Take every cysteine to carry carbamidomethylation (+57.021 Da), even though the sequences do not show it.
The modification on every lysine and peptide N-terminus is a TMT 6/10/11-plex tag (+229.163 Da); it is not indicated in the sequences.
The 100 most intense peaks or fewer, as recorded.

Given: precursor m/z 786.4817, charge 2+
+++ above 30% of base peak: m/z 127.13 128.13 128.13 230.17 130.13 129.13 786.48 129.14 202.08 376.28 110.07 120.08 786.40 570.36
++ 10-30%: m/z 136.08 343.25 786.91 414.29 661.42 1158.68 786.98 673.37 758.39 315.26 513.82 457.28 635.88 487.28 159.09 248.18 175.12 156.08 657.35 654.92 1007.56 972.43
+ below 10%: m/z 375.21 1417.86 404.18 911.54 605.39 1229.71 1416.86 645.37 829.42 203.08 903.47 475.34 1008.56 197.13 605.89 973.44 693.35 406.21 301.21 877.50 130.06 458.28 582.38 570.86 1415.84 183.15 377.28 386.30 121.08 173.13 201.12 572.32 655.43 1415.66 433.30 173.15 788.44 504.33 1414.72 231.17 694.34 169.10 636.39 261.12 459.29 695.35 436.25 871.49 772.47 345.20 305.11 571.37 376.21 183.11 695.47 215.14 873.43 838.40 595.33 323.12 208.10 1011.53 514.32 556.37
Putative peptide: IAPAITDWVK
Confidence: 99%
Theoretical neutral mass: 1570.9489 Da | Precursor error: -0.0 ppm | Explained intensity: 54% | Protein match: IucA/IucC family siderophore biosynthesis protein (EU348_10535, A0A411DMM2) | Residues: 314-323 | Neutral mass: 1570.949 Da
Peak identities: 376.28 (y1 +K) | 475.34 (y2 +V) | 661.42 (y3 +W) | 877.50 (y5 +TD) | 1158.68 (y8 +PAI) | 1229.71 (y9 +A) | 343.25 (b1 +I) | 414.29 (b2 +A) | 582.38 (b4 +PA) | 695.47 (b5 +I) | 911.54 (b7 +TD) | 487.28 (y6-NH3 2+) | 315.26 (a1) | 386.30 (a2) | 786.48 (p 2+) | 159.09 (Imm-W) | 230.17 (intact tag) | 127.13 (tag reporter) | 128.13 (tag reporter) | 128.13 (tag reporter) | 129.13 (tag reporter) | 129.14 (tag reporter) | 130.13 (tag reporter) | 231.17 (intact tag iso1) | 377.28 (y1 iso1) | 786.98 (p 2+ iso1)

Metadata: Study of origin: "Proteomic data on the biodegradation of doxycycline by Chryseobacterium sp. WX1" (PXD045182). Sample organism: Chryseobacterium sp. P567. Conditions of this sample: strain: WX1; material: cells; time: 24 h; medium: doxycycline degradation medium. The peptides result from digestion with trypsin. Note that the data were acquired on Orbitrap Exploris 480 with HCD fragmentation.